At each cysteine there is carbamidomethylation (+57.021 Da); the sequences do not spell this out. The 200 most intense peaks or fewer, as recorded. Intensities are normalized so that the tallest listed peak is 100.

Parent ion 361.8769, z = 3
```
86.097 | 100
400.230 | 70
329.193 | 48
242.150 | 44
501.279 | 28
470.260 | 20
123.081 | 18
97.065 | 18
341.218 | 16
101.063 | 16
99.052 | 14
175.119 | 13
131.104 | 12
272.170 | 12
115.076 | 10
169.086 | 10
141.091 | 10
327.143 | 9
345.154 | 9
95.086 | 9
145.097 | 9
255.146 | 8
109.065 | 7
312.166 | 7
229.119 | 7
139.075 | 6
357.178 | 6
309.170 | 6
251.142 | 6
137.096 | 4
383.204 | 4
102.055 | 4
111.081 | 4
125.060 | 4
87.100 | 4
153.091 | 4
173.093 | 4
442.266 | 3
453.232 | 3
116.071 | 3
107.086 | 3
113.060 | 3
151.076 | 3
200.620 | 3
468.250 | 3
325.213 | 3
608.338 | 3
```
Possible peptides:
  LQVEITAGPR | 99%
Molecular formula: C47H82N14O15
Calculated monoisotopic mass: 1082.6084 Da
Precursor mass error: +0.4 ppm
Matched intensity: 69%
Bonds covered: 8 of 9
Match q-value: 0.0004
Measured neutral mass: 1082.609 Da
Assignments: 86.10 = immonium L/I | 400.23 = y_4 | 329.19 = y_3 | 242.15 = b_2 | 501.28 = y_5 | 470.26 = b_4 | 341.22 = b_3 | 175.12 = y_1 | 272.17 = y_2 | 145.10 = int. TA-CO | 255.15 = y_2-NH3 | 312.17 = y_3-NH3 | 229.12 = int. VE | 357.18 = int. QVE | 251.14 = y_5++ | 383.20 = y_4-NH3 | 102.06 = immonium E | 87.10 = immonium L/I M+1 | 173.09 = int. TA | 442.27 = a_4 | 453.23 = b_4-NH3 | 200.62 = y_4++

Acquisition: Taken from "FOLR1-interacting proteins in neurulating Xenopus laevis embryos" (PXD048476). Sample: Xenopus laevis. The study asks how folate receptor 1 (FOLR1) acts during neural tube formation beyond its role in folate transport. FOLR1 was immunoprecipitated from lysates of neurulating Xenopus laevis embryos, and the co-precipitated proteins were identified by LC-MS/MS. Control immunoprecipitations used anti-GFP antibody or normal rabbit IgG. Digest: trypsin. The measurements were made on Q Exactive.